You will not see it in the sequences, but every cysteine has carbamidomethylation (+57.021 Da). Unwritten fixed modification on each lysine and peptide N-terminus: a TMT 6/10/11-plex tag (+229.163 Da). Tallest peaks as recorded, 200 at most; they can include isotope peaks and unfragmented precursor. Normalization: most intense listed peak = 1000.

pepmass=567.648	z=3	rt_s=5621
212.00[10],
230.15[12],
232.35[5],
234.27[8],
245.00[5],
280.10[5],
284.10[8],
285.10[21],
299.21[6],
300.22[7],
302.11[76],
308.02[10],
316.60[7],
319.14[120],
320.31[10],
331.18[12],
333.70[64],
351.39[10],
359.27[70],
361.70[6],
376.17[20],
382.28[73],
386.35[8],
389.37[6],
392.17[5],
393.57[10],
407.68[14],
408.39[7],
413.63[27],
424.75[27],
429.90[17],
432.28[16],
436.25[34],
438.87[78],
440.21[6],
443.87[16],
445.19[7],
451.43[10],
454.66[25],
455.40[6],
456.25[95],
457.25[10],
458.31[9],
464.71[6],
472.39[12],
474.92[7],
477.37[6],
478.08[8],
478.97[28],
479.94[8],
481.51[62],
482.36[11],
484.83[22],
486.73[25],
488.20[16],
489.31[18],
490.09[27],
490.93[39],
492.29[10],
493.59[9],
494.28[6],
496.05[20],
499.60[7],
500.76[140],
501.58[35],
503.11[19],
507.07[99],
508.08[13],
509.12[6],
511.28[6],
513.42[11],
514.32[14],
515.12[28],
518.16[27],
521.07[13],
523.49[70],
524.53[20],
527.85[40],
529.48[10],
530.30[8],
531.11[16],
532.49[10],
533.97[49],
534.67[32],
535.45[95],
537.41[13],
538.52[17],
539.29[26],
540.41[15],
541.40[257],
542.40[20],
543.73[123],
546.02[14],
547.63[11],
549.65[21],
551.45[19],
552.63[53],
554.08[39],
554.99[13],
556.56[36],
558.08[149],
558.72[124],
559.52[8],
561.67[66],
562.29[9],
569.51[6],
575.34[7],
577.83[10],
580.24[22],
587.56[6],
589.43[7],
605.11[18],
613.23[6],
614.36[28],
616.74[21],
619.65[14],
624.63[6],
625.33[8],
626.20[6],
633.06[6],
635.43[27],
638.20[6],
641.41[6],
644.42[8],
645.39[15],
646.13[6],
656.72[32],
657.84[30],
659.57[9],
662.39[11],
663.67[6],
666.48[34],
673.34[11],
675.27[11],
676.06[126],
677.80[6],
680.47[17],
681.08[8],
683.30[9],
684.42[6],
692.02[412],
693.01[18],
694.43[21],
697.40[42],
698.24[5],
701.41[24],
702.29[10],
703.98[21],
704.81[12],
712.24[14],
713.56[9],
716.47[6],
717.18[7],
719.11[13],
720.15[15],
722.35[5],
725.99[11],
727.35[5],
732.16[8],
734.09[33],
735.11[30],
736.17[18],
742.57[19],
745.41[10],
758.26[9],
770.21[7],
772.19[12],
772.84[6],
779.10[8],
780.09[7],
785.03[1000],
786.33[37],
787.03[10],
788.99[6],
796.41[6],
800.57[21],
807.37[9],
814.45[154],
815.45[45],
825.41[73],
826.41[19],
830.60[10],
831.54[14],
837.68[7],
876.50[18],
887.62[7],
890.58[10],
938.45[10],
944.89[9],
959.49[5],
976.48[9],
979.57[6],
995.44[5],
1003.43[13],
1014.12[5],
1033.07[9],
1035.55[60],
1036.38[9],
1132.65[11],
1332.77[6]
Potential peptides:
1. EPLPPIQQHIWN, confident, 99%
Modified residues: only the fixed ones | Molecular formula: C77[13C]4H122N19[15N]O20 | Bond coverage: 8 of 11 | Protein: X-ray repair cross-complementing protein 5 (XRCC5, P13010) | Precursor neutral mass: 1699.922 Da | Peptide ends: one end was not made by the enzyme | Order not fixed by the main ion series: L3-P4, P5-I6, Q8-H9
Assignments: 319.14: y2; 697.40: y5; 825.41: y6; 1035.55: y8; 359.27: b1; 456.25: b2; 666.48: b4; 438.87: b6++; 635.43: b9++; 692.02: b10++; 785.03: b11++; 302.11: y2-NH3; 541.40: a3; 558.08: b8-H2O++ or y9-H2O++; 457.25: b2 iso1; 698.24: y5 iso1; 826.41: y6 iso1; 1036.38: y8 iso1

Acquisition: Taxon: Homo sapiens. Experimental condition: fraction: 2. The sample was digested using trypsin. Data were collected with CID fragmentation on Orbitrap Fusion Lumos. Fragments were measured at unit resolution, so match them within 0.5 m/z.